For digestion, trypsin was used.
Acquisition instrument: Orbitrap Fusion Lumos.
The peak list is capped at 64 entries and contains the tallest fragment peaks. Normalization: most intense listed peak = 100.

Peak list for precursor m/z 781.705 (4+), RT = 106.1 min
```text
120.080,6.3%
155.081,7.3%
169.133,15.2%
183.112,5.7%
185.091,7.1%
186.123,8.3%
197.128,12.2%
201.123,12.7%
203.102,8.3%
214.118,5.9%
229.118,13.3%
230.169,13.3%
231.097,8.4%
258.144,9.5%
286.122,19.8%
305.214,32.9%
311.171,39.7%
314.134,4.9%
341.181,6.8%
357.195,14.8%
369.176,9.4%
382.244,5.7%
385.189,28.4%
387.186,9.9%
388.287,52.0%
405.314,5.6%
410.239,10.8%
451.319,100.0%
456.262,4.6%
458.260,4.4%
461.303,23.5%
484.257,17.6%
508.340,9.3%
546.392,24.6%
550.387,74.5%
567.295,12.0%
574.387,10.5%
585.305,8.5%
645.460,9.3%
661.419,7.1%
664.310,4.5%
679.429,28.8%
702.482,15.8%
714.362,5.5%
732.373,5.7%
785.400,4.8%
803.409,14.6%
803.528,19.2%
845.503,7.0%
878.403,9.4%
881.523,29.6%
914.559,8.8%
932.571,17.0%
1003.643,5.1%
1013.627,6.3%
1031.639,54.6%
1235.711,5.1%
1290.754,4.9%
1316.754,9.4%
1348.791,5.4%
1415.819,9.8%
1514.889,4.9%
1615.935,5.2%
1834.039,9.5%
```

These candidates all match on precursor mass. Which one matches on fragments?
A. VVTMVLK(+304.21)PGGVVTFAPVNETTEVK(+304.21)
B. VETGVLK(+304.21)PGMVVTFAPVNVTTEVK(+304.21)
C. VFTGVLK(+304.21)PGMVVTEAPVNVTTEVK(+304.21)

Answer: B

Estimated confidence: 99%
Peak annotations: 451.319: y1 | 550.387: y2 | 679.429: y3 | 881.523: y5 | 1290.754: y9 | 229.118: b2 | 387.186: b4 | 1031.639: b7 | 1316.754: b10 | 1415.819: b11 | 1514.889: b12 | 1615.935: b13 | 1834.039: b15 | 661.419: y3-H2O | 369.176: b4-H2O | 1013.627: b7-H2O | 201.123: a2 | 1003.643: a7 | 155.081: internal PG | 169.133: internal PV-CO | 185.091: internal TT-H2O | 186.123: internal VN-CO | 197.128: internal PV | 203.102: internal TT | 214.118: internal VN | 231.097: internal ET | 258.144: internal TGV | 286.122: internal PGM | 311.171: internal PVN | 385.189: internal PGMV | 410.239: internal PVNV | 484.257: internal PGMVV | 546.392: internal LK(+304.21) | 585.305: internal PGMVVT | 645.460: internal VLK(+304.21) | 702.482: internal GVLK(+304.21) | 120.080: immonium F | 305.214: tag ion